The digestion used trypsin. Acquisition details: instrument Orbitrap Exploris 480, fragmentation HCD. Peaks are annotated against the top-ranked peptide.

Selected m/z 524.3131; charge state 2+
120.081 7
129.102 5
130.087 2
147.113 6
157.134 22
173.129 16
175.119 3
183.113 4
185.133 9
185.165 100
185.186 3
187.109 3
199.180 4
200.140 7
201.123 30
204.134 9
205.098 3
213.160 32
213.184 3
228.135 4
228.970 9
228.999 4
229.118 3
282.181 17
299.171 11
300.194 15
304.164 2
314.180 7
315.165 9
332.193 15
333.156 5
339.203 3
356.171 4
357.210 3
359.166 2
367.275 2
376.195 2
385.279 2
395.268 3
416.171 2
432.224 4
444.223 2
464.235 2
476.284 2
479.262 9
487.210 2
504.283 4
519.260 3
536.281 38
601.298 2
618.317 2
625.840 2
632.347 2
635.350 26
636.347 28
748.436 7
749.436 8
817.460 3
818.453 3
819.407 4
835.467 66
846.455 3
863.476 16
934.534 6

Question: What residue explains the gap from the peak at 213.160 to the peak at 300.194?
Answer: They sit 87.034 apart, and that matches serine (S) (residue mass 87.032).

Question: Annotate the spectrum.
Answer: y1 at 147.113, y2 at 204.134, y3 at 332.193, y4 at 479.262, y5 at 536.281, y6 at 635.350, y7 at 748.436, y8 at 835.467, y9 at 934.534, b2 at 213.160, b3 at 300.194, y1-H2O at 129.102, y1-NH3 at 130.087, y2-NH3 at 187.109, y3-H2O at 314.180, y3-NH3 at 315.165, y5-NH3 at 519.260, y6-NH3 at 618.317, y8-H2O at 817.460, b3-H2O at 282.181, b4-H2O at 395.268, a2 at 185.165, SL-CO internal at 173.129, SL-H2O internal at 183.113, SL internal at 201.123, GF internal at 205.098, VGF internal at 304.164, GFQ internal at 333.156, SLVG internal at 357.210, VGFQ internal at 432.224, imm(F) at 120.081

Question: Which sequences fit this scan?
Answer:
- LVSLVGFQGK, 99%

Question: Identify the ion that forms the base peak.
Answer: You are looking at a2 at m/z 185.165, which corresponds to the first 2 residues (LV), charge 1+, minus CO.

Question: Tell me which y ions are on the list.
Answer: y1, y2, y3, y4, y5, y6, y7, y8 and y9.